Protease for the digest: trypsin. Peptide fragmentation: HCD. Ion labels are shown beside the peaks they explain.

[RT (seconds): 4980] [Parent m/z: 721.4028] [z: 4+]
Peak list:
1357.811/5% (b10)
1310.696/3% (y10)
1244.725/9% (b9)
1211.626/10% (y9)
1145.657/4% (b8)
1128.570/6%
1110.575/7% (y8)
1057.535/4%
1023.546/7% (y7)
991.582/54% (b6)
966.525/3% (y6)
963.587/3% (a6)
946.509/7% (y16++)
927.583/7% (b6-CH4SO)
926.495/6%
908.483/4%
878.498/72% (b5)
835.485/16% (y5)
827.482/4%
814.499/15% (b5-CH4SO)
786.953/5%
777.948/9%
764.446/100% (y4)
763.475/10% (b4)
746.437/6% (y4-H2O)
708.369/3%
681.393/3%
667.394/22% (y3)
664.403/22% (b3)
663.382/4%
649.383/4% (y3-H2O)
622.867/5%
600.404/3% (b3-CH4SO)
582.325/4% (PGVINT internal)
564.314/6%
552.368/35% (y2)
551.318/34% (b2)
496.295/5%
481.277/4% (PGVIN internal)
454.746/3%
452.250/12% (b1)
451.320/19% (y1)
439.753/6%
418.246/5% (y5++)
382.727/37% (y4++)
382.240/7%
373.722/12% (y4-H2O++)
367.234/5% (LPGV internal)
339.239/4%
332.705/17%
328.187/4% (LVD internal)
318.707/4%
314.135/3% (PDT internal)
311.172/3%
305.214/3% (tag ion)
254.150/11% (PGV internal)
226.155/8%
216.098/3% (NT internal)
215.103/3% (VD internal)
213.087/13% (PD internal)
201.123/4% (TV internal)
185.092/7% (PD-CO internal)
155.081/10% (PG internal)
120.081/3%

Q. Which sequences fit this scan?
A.
- [TMTpro]-M[Oxidation]VLVDLPGVINTVTSGMAPDTK[TMTpro], probability 0.99

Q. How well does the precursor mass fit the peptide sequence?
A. m/z (calc) = 721.4020; error = +1.1 ppm.

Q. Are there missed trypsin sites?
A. Zero.

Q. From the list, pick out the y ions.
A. y1, y2, y3, y4, y5, y6, y7, y8, y9, y10 and y16.